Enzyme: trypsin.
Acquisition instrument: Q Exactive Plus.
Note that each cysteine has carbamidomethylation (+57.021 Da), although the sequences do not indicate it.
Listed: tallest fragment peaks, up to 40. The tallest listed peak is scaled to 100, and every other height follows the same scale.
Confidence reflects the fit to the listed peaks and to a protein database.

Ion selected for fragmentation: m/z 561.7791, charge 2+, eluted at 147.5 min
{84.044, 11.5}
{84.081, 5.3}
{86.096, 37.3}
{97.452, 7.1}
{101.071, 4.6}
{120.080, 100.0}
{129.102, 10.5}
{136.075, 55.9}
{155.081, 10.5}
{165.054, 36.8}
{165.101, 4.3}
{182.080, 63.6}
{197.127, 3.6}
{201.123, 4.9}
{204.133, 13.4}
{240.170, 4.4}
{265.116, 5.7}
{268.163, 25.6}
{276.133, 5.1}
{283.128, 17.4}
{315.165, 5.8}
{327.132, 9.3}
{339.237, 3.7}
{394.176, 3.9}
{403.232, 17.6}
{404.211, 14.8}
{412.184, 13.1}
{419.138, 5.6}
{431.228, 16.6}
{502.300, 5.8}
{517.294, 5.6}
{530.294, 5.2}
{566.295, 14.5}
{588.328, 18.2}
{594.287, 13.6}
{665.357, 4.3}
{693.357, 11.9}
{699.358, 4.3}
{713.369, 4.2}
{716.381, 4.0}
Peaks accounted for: 182.08 -> y1+ +Y, 283.13 -> y2+ +T, 197.13 -> b2+ +VP, 530.29 -> b5+ +GLY, 693.36 -> b6+ +Y, 265.12 -> y2-H2O+, 412.18 -> y3-H2O+, 502.30 -> a5+, 155.08 -> int PG, 268.16 -> int PGL, 327.13 -> int YY, 431.23 -> int PGLY, 594.29 -> int PGLYY, 86.10 -> imm(L/I), 120.08 -> imm(F), 136.08 -> imm(Y)
Interpretation: VPGLYYFTY, confident, 98%
Modified residues: none
Precursor error: +0.3 ppm
Explained intensity: 65%
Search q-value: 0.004
Specificity: one end was not made by the enzyme
Residues whose order the peaks leave open: V1-P2, G3-Y5